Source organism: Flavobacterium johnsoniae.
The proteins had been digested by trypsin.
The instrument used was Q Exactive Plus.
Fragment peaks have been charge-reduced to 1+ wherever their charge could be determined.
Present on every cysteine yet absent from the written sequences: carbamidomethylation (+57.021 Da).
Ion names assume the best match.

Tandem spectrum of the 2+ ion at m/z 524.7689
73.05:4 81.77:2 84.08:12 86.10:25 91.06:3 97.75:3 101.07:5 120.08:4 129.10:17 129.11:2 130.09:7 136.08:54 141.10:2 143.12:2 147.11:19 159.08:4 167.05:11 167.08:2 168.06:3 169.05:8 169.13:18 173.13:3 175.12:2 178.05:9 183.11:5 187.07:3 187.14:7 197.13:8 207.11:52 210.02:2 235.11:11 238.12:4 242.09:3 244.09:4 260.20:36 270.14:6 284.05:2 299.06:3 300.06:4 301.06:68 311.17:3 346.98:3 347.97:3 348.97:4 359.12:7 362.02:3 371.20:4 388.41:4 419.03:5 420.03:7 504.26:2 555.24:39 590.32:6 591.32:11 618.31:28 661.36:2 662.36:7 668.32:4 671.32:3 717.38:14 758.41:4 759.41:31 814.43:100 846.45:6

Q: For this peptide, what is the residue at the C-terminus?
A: Lysine (K)

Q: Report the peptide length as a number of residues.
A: 9 residues long.

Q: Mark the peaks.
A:
- imm K-17, 84.08
- imm L/I, 86.10
- y1-18, 129.10
- y1-17, 130.09
- imm Y, 136.08
- y1, 147.11
- internal PV-28, 169.13
- internal PV, 197.13
- a2, 207.11
- b2, 235.11
- internal NE, 244.09
- y2, 260.20
- internal PVN, 311.17
- internal NED, 359.12
- y4, 504.26
- internal PVNED, 555.24
- y5, 618.31
- internal PVNEDI, 668.32
- y6, 717.38
- y7, 814.43

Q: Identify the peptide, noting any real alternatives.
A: YAPVNEDIK, probability 0.99

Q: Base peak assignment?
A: m/z: 814.43 | Ion: y7 | Description: the last 7 residues (PVNEDIK), charge 1+

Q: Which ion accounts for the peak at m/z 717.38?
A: m/z 717.38 is identified as y6, representing the last 6 residues (VNEDIK), charge 1+.

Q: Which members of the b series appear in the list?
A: b2.